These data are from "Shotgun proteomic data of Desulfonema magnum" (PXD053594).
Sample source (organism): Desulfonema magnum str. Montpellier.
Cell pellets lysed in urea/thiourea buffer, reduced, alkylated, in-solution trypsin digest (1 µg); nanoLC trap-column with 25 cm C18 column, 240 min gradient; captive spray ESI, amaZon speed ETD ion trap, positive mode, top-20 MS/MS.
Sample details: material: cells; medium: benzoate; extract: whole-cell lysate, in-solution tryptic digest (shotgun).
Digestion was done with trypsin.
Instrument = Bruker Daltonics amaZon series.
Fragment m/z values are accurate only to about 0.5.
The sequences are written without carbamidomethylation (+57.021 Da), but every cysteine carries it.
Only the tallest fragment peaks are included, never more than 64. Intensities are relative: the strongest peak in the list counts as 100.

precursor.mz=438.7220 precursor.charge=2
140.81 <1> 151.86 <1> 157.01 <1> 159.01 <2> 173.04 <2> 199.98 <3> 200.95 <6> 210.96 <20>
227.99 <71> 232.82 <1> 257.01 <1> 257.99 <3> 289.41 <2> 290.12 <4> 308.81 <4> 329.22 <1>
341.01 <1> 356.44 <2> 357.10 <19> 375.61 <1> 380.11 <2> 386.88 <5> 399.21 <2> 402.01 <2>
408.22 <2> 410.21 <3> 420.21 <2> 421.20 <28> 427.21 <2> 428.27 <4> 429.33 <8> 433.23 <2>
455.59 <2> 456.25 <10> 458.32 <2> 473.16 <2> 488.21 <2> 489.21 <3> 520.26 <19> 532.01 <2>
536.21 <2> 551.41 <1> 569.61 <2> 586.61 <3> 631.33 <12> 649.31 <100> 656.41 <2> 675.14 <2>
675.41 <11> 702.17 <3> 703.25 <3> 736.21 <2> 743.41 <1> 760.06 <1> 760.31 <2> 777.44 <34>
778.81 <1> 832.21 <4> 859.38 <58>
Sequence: VQEVMDR
Reliability: 99%
Theoretical neutral mass: 875.4171 Da
Precursor error: +14.1 ppm
Matched intensity: 62%
Bond coverage: 6 of 6
From protein: enoyl-CoA hydratase (dnm_055620, A0A975BPW0)
Protein's organism: Desulfonema magnum
Observed mass: 875.429 Da
Residues the ladder does not order: none
Annotated peaks:
290.12	y2 +DR
421.20	y3 +M
520.26	y4 +V
649.31	y5 +E
777.44	y6 +Q
227.99	b2 +VQ
357.10	b3 +E
456.25	b4 +V
702.17	b6 +MD
631.33	y5-H2O
760.31	y6-NH3
428.27	a4